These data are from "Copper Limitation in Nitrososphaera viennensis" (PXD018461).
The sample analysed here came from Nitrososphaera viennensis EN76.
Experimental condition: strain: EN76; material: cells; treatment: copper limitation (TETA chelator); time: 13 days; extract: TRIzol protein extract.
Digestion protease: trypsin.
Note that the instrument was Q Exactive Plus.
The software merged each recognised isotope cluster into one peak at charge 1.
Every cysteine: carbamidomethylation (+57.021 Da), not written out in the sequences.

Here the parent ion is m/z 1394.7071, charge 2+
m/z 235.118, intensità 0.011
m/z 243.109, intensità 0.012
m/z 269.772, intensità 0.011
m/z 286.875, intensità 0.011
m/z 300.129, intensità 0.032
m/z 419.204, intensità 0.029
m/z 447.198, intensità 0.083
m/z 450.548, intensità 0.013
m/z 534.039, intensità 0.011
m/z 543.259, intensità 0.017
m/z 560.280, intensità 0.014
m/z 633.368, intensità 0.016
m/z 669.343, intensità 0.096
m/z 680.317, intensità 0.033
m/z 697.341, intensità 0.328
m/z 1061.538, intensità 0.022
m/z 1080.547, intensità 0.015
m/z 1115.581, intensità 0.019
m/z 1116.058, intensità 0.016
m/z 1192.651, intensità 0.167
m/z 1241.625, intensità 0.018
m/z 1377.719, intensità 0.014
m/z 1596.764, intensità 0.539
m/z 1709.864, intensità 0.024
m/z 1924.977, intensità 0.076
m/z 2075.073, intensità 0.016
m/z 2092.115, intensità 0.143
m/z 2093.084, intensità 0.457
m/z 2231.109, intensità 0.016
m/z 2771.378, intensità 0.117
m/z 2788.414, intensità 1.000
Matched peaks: 1241.625 y10; 1596.764 y13; 243.109 b2; 300.129 b3; 447.198 b4; 560.280 b5; 697.341 b6; 1192.651 b11; 543.259 b5-NH3; 680.317 b6-NH3; 419.204 a4; 669.343 a6; 2788.414 prec
Likeliest peptide: NQGFIHPATLIPEELEYNKGYQAR
Conf.: highly likely
Chemical formula: C126H190N34O38
Calculated monoisotopic mass: 2787.3980 Da
Precursor error: +0.6 ppm
Explained intensity: 70%
Bonds covered: 7 of 23
Protein match: Fructose-1,6-bisphosphate aldolase/phosphatase (fbp, A0A060HR72)
Location: 329-352
Precursor neutral mass: 2787.400 Da
Order not shown by the fragments: N1-Q2, P7-I11, P12-E14, L15-R24